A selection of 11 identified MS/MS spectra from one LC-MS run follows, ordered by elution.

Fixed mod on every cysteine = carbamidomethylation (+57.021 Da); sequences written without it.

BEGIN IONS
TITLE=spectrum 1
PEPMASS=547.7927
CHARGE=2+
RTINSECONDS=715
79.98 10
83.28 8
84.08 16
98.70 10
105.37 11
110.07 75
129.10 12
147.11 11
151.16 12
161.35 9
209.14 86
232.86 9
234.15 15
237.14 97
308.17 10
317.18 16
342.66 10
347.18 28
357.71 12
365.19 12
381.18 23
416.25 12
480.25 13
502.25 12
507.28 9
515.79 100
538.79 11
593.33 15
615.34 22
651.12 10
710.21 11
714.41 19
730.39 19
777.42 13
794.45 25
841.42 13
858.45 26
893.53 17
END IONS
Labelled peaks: {"147.11": "y1+", "234.15": "y2+", "381.18": "y3+", "480.25": "y4+", "593.33": "y5+", "730.39": "y6+", "858.45": "y7+", "237.14": "b2+", "365.19": "b3+", "502.25": "b4+", "615.34": "b5+", "308.17": "b5++", "714.41": "b6+", "357.71": "b6++", "129.10": "y1-H2O+", "317.18": "y3-CH4SO+", "416.25": "y4-CH4SO+", "794.45": "y7-CH4SO+", "841.42": "y7-NH3+", "893.53": "y8-CH4SO+", "347.18": "b3-H2O+", "209.14": "a2+", "515.79": "parent-CH4SO++", "538.79": "parent-H2O++", "84.08": "imm(K-NH3)", "110.07": "imm(H)"}
First choice: HVQHLVM(ox)SK
Reliability: firm, 99%
Precursor mass error: +0.5 ppm
Share of listed intensity explained: 85%
From protein: Spore membrane component (BATR1942_09340, A0ABM5LYI6)
Observed mass: 1093.571 Da

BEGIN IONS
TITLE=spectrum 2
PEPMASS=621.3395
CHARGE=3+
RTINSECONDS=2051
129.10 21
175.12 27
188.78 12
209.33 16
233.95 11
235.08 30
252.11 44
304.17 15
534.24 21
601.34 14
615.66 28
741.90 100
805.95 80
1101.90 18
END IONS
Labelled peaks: {"175.12": "y1+", "741.90": "y14++", "805.95": "y15++", "252.11": "b2+", "235.08": "b2-NH3+", "615.66": "parent-NH3+++"}
First choice: NHKGGLIATLPGRNEER
Reliability: good, 90%
Precursor mass error: +2.6 ppm
Share of listed intensity explained: 70%
From protein: Endoglucanase (BATR1942_02720, A0ABM5LUB2)
Observed mass: 1860.997 Da

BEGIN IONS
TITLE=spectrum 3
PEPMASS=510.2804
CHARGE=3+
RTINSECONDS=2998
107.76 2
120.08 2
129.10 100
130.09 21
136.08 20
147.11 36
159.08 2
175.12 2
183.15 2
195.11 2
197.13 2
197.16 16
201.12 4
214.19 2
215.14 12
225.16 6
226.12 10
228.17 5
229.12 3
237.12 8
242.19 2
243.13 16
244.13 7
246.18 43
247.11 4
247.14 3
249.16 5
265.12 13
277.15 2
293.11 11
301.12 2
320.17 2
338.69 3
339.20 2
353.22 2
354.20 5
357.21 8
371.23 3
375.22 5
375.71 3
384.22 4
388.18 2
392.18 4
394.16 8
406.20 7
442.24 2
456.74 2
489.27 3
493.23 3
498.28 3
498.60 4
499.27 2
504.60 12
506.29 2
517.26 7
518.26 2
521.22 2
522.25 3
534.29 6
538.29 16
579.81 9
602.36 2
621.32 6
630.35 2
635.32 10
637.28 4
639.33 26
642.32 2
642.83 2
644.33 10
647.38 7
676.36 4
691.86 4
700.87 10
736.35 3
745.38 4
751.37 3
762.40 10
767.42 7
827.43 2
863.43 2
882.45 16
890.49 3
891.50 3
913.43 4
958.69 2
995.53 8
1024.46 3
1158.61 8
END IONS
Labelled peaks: {"147.11": "y1+", "246.18": "y2+", "375.22": "y3+", "538.29": "y4+", "639.33": "y5+", "320.17": "y5++", "767.42": "y6+", "384.22": "y6++", "882.45": "y7+", "995.53": "y8+", "498.28": "y8++", "1158.61": "y9+", "579.81": "y9++", "644.33": "y10++", "700.87": "y11++", "242.19": "b2+", "371.23": "b3+", "534.29": "b4+", "647.38": "b5+", "762.40": "b6+", "890.49": "b7+", "642.32": "b10++", "691.86": "b11++", "129.10": "y1-H2O+", "130.09": "y1-NH3+", "228.17": "y2-H2O+", "357.21": "y3-H2O+", "621.32": "y5-H2O+", "375.71": "y6-NH3++", "489.27": "y8-H2O++", "635.32": "y10-H2O++", "225.16": "b2-NH3+", "353.22": "b3-H2O+", "354.20": "b3-NH3+", "517.26": "b4-NH3+", "630.35": "b5-NH3+", "745.38": "b6-NH3+", "214.19": "a2+", "506.29": "a4+", "504.60": "parent-NH3+++", "201.12": "int. LD-CO", "215.14": "int. IE-CO", "229.12": "int. LD", "237.12": "int. TY-CO", "243.13": "int. IE", "244.13": "int. DK", "247.11": "int. TY-H2O", "249.16": "int. YL-CO", "265.12": "int. TY", "277.15": "int. YL", "293.11": "int. EY", "388.18": "int. IEY-H2O", "392.18": "int. YLD", "394.16": "int. TYE", "406.20": "int. IEY", "493.23": "int. TYEV", "521.22": "int. EYLD", "522.25": "int. KTYE", "136.08": "imm(Y)"}
First choice: KIEYLDKTYEVK
Reliability: firm, 99%
Precursor mass error: +0.6 ppm
Share of listed intensity explained: 86%
From protein: Iron hydroxamate-binding lipoprotein (BATR1942_19455, A0ABM5M3R6)
Observed mass: 1527.819 Da

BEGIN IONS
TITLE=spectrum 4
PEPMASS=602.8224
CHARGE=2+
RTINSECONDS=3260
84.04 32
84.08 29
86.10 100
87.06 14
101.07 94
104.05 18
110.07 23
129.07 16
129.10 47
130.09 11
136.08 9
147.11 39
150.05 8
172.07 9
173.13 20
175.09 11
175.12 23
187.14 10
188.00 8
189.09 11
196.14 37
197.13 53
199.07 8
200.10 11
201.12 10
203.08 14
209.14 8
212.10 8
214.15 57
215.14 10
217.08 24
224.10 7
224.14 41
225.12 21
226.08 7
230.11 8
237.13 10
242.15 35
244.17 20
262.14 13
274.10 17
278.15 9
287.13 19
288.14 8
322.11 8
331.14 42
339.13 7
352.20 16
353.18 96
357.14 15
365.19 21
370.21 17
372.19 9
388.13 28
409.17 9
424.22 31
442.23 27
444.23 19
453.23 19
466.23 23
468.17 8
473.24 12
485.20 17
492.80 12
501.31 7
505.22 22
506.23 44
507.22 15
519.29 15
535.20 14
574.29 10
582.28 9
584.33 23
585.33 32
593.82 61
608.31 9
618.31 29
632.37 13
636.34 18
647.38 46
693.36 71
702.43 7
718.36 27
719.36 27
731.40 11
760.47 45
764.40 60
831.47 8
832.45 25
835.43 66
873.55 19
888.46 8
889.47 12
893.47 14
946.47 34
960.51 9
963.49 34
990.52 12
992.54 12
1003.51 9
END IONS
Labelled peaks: {"147.11": "y1+", "278.15": "y2+", "365.19": "y3+", "466.23": "y4+", "636.34": "y6+", "693.36": "y7+", "764.40": "y8+", "835.43": "y9+", "963.49": "y10+", "242.15": "b2+", "370.21": "b3+", "129.10": "y1-H2O+", "130.09": "y1-NH3+", "946.47": "y10-NH3+", "473.24": "y10-H2O++", "224.14": "b2-H2O+", "225.12": "b2-NH3+", "352.20": "b3-H2O+", "353.18": "b3-NH3+", "424.22": "b4-NH3+", "608.31": "b7-H2O+", "101.07": "a1+", "214.15": "a2+", "593.82": "parent-H2O++", "129.07": "int. AG", "187.14": "int. IT-CO", "189.09": "int. TS", "197.13": "int. IT-H2O", "200.10": "int. QA", "215.14": "int. IT", "84.04": "imm(Q-NH3)", "84.08": "imm(K-NH3)", "86.10": "imm(L/I)", "104.05": "imm(M)"}
First choice: QLQAAGGITSMK
Reliability: firm, 99%
Precursor mass error: +1.7 ppm
Share of listed intensity explained: 53%
From protein: Cell division protein FtsZ (ftsZ, A0ABM5LVY4)
Observed mass: 1203.630 Da
Likely co-fragmented peptide: TDGTTILGADDK, 2+, precursor 603.80. Ions: b2+ 217.08, y2+ 262.14, b3+ 274.10, y5+ 505.22, y6+ 618.31, y7+ 731.40, y8+ 832.45, y10+ 990.52

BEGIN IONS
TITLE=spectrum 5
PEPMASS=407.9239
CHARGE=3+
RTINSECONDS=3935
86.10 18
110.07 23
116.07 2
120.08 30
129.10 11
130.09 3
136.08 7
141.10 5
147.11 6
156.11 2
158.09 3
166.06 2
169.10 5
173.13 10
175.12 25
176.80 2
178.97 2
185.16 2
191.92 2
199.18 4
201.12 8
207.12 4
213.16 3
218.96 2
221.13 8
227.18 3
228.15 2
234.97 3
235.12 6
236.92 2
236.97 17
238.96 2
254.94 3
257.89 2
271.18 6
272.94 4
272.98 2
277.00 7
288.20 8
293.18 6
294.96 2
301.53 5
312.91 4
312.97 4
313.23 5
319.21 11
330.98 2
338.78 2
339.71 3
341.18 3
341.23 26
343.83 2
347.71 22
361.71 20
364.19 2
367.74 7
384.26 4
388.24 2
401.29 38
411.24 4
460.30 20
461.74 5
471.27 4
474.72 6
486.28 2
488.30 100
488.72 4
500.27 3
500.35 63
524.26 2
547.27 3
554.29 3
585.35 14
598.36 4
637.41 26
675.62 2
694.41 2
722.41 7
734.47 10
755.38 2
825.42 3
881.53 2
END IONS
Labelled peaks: {"175.12": "y1+", "288.20": "y2+", "401.29": "y3+", "500.35": "y4+", "637.41": "y5+", "319.21": "y5++", "734.47": "y6+", "367.74": "y6++", "881.53": "y7+", "228.15": "b2+", "341.23": "b3+", "488.30": "b4+", "585.35": "b5+", "293.18": "b5++", "722.41": "b6+", "361.71": "b6++", "411.24": "b7++", "158.09": "y1-NH3+", "271.18": "y2-NH3+", "384.26": "y3-NH3+", "471.27": "b4-NH3+", "313.23": "a3+", "460.30": "a4+", "694.41": "a6+", "185.16": "int. VL-CO", "199.18": "int. LL-CO", "207.12": "int. PH-CO", "213.16": "int. VL", "227.18": "int. LL", "235.12": "int. PH", "86.10": "imm(L/I)", "110.07": "imm(H)", "120.08": "imm(F)"}
First choice: RALFPHVLLR
Reliability: firm, 99%
Precursor mass error: -0.6 ppm
Share of listed intensity explained: 71%
From protein: Metalloprotease (BATR1942_06230, A0ABM5LWT2)
Observed mass: 1220.750 Da

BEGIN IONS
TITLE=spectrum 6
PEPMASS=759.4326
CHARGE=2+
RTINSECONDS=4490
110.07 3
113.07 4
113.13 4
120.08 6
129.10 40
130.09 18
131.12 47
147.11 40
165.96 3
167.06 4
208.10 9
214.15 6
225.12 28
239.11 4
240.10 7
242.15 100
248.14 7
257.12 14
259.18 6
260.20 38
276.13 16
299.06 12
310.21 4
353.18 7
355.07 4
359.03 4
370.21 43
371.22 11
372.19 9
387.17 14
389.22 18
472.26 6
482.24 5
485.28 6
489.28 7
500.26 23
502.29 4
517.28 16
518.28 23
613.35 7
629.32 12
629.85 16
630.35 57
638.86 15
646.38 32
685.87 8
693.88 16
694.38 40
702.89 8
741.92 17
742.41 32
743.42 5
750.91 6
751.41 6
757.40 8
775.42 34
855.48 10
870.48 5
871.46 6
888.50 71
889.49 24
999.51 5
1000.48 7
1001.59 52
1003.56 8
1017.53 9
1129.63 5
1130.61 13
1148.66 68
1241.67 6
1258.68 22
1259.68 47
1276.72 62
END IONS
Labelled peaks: {"147.11": "y1+", "260.20": "y2+", "518.28": "y4+", "646.38": "y5+", "775.42": "y6+", "888.50": "y7+", "1001.59": "y8+", "1148.66": "y9+", "1276.72": "y10+", "638.86": "y10++", "702.89": "y11++", "242.15": "b2+", "370.21": "b3+", "517.28": "b4+", "1129.63": "b9+", "129.10": "y1-H2O+", "130.09": "y1-NH3+", "757.40": "y6-H2O+", "1259.68": "y10-NH3+", "629.85": "y10-H2O++", "693.88": "y11-H2O++", "694.38": "y11-NH3++", "225.12": "b2-NH3+", "353.18": "b3-NH3+", "214.15": "a2+", "489.28": "a4+", "750.91": "parent-NH3++", "248.14": "int. QF-CO", "257.12": "int. QQ", "276.13": "int. QF", "389.22": "int. QFL", "120.08": "imm(F)", "751.41": "parent-NH3++ iso1"}
First choice: LQQFLLEKEELK
Reliability: firm, 99%
Precursor mass error: +0.4 ppm
Share of listed intensity explained: 67%
From protein: Oligopeptidase F (BATR1942_03410, A0ABM5LV82)
Observed mass: 1516.851 Da

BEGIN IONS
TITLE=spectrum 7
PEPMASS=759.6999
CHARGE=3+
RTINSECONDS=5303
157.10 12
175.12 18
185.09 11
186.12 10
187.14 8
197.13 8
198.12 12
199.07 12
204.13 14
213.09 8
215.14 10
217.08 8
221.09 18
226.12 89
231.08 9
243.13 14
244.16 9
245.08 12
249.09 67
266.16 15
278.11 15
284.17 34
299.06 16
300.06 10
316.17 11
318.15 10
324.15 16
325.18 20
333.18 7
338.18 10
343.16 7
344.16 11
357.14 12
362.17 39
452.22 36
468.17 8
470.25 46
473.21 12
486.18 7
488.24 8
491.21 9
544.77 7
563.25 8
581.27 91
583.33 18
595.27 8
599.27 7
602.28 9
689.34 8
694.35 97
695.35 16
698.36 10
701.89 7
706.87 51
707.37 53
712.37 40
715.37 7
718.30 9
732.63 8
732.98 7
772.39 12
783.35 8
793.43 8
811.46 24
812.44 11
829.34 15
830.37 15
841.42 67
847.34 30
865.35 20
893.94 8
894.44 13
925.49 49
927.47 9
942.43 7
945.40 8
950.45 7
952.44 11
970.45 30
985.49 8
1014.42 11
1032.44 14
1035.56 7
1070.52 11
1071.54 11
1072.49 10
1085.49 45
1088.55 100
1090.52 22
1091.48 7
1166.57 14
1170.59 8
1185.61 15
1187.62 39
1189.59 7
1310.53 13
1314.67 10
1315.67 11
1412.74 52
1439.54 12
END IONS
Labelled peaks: {"284.17": "y2+", "470.25": "y3+", "583.33": "y4+", "712.37": "y5+", "811.46": "y6+", "925.49": "y7+", "1088.55": "y8+", "544.77": "y8++", "1187.62": "y9+", "1315.67": "y10+", "1412.74": "y11+", "706.87": "y11++", "893.94": "y15++", "249.09": "b2+", "362.17": "b3+", "491.21": "b4+", "865.35": "b8+", "266.16": "y2-H2O+", "695.35": "y5-NH3+", "793.43": "y6-H2O+", "1070.52": "y8-H2O+", "1071.54": "y8-NH3+", "1170.59": "y9-NH3+", "698.36": "y11-NH3++", "185.09": "b2-CH4SO+", "231.08": "b2-H2O+", "344.16": "b3-H2O+", "473.21": "b4-H2O+", "718.30": "b7-H2O+", "847.34": "b8-H2O+", "221.09": "a2+", "325.18": "int. PQV", "343.16": "int. NVE", "707.37": "y11++ iso1", "894.44": "y15++ iso1"}
First choice: M(ox)TIETGSEPQVYNVEIWHK
Reliability: firm, 99%
Precursor mass error: -0.2 ppm
Share of listed intensity explained: 46%
From protein: Lipoprotein (BATR1942_21055, A0ABM5M4P2)
Observed mass: 2276.078 Da
Likely co-fragmented peptide: IKENTEDDSYDEFLENYR, 3+, precursor 760.67. Ions: y1+ 175.12, y2+ 338.18, y3+ 452.22, y4+ 581.27, y5+ 694.35, y6+ 841.42, y7+ 970.45, b9+ 1032.44, y8+ 1085.49, b11+ 1310.53

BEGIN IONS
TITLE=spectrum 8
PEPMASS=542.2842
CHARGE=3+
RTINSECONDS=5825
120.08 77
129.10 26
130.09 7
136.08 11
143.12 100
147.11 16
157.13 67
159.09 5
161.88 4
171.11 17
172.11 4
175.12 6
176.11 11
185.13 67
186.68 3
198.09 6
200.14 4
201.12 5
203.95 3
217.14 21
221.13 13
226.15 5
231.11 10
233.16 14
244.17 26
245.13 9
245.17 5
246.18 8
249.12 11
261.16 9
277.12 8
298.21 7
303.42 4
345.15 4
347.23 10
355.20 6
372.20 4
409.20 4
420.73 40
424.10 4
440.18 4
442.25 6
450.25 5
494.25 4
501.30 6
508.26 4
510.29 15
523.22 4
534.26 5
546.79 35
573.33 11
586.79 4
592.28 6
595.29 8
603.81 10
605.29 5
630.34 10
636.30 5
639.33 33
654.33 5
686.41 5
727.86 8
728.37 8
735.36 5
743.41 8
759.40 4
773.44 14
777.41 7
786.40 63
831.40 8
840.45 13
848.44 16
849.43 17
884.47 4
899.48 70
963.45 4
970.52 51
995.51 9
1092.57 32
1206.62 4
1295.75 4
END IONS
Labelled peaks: {"147.11": "y1+", "244.17": "y2+", "501.30": "y4+", "630.34": "y5+", "1092.57": "y9+", "546.79": "y9++", "1206.62": "y10+", "603.81": "y10++", "654.33": "y11++", "727.86": "y12++", "171.11": "b2+", "777.41": "b7+", "848.44": "b8+", "995.51": "b9+", "129.10": "y1-H2O+", "130.09": "y1-NH3+", "226.15": "y2-H2O+", "355.20": "y3-H2O+", "759.40": "y6-H2O+", "595.29": "y10-NH3++", "831.40": "b8-NH3+", "143.12": "a2+", "120.08": "imm(F)", "172.11": "b2+ iso1", "728.37": "y12++ iso1"}
First choice: GIFTNPFAFEKEPK
Reliability: firm, 99%
Precursor mass error: +0.7 ppm
Share of listed intensity explained: 38%
From protein: tRNA-dihydrouridine synthase (BATR1942_01630, A0ABM5LUA1)
Observed mass: 1623.831 Da

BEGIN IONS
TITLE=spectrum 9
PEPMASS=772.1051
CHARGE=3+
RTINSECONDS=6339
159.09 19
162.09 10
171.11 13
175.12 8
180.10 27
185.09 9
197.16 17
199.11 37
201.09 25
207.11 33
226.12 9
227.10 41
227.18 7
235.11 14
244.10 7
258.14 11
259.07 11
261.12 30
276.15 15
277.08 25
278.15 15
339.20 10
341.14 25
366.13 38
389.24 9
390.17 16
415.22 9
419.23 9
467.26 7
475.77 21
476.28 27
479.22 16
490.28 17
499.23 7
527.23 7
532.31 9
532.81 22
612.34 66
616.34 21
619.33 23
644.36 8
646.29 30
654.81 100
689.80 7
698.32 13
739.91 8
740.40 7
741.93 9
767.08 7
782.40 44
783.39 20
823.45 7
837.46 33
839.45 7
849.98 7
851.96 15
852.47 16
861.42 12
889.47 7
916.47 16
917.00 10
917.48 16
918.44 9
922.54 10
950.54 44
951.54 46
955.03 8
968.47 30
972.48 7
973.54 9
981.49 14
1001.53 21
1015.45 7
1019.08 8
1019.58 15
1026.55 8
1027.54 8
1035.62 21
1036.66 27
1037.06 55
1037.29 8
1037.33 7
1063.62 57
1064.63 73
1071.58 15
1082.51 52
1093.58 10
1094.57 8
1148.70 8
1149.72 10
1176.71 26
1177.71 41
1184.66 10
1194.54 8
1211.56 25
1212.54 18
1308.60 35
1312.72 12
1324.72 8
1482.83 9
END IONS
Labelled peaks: {"278.15": "y2+", "616.34": "y5+", "1071.58": "y9+", "1184.66": "y10+", "1312.72": "y11+", "1482.83": "y13+", "741.93": "y13++", "823.45": "y14++", "851.96": "y15++", "916.47": "y16++", "1001.53": "y18++", "1037.06": "y19++", "1093.58": "y20++", "889.47": "b9+", "849.98": "b16++", "955.03": "b18++", "1019.08": "b19++", "261.12": "y2-NH3+", "1019.58": "b19++ iso1"}
First choice: KIAGLEGYGLQIAERVPLQMK
Reliability: good, 90%
Precursor mass error: +2.4 ppm
Share of listed intensity explained: 15%
From protein: Riboflavin biosynthesis protein RibBA (ribBA, A0ABM5LY42)
Observed mass: 2313.293 Da
Likely co-fragmented peptide: FSPENWYETIEK, 2+, precursor 771.86. Ions: b2+ 235.11, y2+ 276.15, y3+ 389.24, y4+ 490.28, y8+ 1082.51, y10+ 1308.60

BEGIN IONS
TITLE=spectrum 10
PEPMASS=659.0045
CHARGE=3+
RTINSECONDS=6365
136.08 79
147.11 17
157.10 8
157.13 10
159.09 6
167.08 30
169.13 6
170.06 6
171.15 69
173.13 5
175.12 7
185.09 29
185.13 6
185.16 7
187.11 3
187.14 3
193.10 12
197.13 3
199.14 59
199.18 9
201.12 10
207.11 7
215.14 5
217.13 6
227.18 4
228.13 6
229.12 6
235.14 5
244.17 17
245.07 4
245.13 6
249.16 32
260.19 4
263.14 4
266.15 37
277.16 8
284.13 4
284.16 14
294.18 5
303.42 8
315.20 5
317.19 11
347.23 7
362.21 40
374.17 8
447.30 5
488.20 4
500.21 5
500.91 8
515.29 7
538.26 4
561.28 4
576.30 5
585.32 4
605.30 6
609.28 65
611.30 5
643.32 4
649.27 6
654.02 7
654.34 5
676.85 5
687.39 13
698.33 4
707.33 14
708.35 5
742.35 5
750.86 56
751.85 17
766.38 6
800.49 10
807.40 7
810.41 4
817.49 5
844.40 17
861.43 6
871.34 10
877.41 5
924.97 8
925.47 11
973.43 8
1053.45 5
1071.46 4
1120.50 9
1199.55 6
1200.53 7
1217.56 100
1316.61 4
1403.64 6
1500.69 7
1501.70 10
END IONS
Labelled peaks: {"147.11": "y1+", "260.19": "y2+", "347.23": "y3+", "576.30": "y5+", "707.33": "y6+", "844.40": "y7+", "973.43": "y8+", "1120.50": "y9+", "1217.56": "y10+", "609.28": "y10++", "1316.61": "y11+", "1403.64": "y12+", "1500.69": "y13+", "750.86": "y13++", "807.40": "y14++", "199.14": "b2+", "362.21": "b3+", "1199.55": "y10-H2O+", "1200.53": "y10-NH3+", "742.35": "y13-NH3++", "171.15": "a2+", "157.10": "int. PS-CO", "167.08": "int. PS-H2O", "169.13": "int. VP-CO", "173.13": "int. SL-CO", "185.09": "int. PS", "187.11": "int. SV", "197.13": "int. VP", "201.12": "int. SL", "217.13": "int. PF-CO", "235.14": "int. VY-CO", "245.13": "int. PF", "249.16": "int. YI-CO", "263.14": "int. VY", "266.15": "int. PSV-H2O", "277.16": "int. YI", "284.16": "int. PSV", "374.17": "int. PFE", "136.08": "imm(Y)", "1501.70": "y13+ iso1"}
First choice: VVYIPSVPFEHMNDSLK
Reliability: firm, 99%
Precursor mass error: -0.2 ppm
Share of listed intensity explained: 71%
From protein: YpiF (BATR1942_09155, A0ABM5LXV1)
Observed mass: 1973.992 Da

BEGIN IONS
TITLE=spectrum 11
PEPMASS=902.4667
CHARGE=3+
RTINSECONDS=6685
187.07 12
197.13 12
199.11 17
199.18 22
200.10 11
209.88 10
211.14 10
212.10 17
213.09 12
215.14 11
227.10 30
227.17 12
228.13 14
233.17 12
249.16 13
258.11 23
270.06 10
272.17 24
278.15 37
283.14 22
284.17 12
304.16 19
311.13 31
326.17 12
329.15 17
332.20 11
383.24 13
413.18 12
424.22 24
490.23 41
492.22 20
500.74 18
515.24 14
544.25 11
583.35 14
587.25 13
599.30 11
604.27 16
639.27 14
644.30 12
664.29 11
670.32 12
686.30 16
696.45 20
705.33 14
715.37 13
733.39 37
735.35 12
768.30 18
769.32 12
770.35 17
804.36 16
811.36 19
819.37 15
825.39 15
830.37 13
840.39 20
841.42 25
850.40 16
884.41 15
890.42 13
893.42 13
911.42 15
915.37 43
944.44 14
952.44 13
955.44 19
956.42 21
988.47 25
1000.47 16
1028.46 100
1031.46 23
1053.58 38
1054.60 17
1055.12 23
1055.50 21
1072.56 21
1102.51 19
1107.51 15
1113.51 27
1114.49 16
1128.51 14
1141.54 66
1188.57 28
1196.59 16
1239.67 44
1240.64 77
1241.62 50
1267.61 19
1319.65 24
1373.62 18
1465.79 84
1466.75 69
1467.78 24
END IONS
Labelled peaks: {"284.17": "y2+", "383.24": "y3+", "583.35": "y5+", "696.45": "y6+", "1239.67": "y11+", "1465.79": "y13+", "733.39": "y13++", "639.27": "b6+", "768.30": "b7+", "915.37": "b8+", "1028.46": "b9+", "1141.54": "b10+", "1240.64": "b11+", "311.13": "b6-H2O++", "1319.65": "b12-H2O+", "890.42": "b16-NH3++", "413.18": "int. PEW"}
First choice: AGNQHMEFILVPEWGSNVISIVHK
Reliability: good, 90%
Precursor mass error: -0.5 ppm
Share of listed intensity explained: 30%
From protein: Epimerase (BATR1942_07235, A0ABN3ZCH7)
Observed mass: 2704.378 Da

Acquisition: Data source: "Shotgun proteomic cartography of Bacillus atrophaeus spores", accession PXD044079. The material is from Bacillus atrophaeus ATCC 9372. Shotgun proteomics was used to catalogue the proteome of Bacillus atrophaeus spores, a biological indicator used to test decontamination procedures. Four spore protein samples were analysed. Enzyme used for proteolysis: trypsin. Instrument used: Q Exactive HF.